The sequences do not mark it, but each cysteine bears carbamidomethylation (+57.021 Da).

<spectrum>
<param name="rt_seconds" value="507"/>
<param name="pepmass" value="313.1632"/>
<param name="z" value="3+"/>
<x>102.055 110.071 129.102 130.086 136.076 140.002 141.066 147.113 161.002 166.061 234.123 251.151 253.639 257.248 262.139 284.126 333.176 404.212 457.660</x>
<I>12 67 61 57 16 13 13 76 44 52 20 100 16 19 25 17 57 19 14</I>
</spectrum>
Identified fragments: y1 +K = 147.113; y2 +D = 262.139; y3 +A = 333.176; y4 +A = 404.212; b2 +IH = 251.151; y1-H2O = 129.102; y1-NH3 = 130.086; int. PGE = 284.126; imm(E) = 102.055; imm(H) = 110.071
Candidate sequences:
#1 IHPGEAADK (99%)
Theoretical neutral mass: 936.4665 Da
Mass error: +1.4 ppm
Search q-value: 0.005
Order not shown by the fragments: I1-H2, P3-E5

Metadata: Enzyme: trypsin. Acquisition: HCD on Q Exactive HF.